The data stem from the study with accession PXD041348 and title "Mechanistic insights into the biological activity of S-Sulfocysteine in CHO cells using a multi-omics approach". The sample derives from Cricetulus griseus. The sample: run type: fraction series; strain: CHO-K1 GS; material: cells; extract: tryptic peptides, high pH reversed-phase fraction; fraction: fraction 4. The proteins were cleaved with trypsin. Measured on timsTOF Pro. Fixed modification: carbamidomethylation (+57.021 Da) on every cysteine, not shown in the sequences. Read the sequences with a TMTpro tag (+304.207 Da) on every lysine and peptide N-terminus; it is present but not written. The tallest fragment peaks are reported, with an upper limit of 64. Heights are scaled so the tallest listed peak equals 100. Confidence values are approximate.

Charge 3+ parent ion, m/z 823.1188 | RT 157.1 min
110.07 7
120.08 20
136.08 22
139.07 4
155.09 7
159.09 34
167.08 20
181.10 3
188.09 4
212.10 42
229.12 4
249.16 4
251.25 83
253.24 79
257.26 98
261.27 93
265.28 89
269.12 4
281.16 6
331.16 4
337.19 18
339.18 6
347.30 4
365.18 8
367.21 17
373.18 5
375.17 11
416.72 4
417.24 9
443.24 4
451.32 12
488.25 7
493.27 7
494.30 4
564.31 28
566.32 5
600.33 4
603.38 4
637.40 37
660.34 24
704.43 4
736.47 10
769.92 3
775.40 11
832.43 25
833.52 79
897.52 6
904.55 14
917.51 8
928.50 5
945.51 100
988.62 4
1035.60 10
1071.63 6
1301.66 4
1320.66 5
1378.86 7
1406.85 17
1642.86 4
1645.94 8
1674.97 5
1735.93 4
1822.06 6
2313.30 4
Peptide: GMAPNGLPNYIMAPVWK
Estimated probability: 0.99
Elemental formula: C102[13C]14H181N23[15N]4O27S2; Monoisotopic mass: 2466.3413 Da; Precursor mass error: -2.7 ppm; Backbone bonds with an ion: 11 of 16; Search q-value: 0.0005; Residues the ladder does not order: G1-M2, P4-N5, P8-I11
Annotated peaks: b7 = 945.51 | y4 = 833.52 | y2 = 637.40 | Imm-W = 159.09 | b3 = 564.31 | b6 = 832.43 | Imm-Y = 136.08 | y5 = 904.55 | y1 = 451.32 | int. PNY = 375.17 | b5 = 775.40 | y6 = 1035.60 | y3 = 736.47 | a7 = 917.51 | int. LPNY = 488.25 | b2 = 493.27 | b7-NH3 = 928.50 | int. PNG = 269.12 | b10-H2O = 1301.66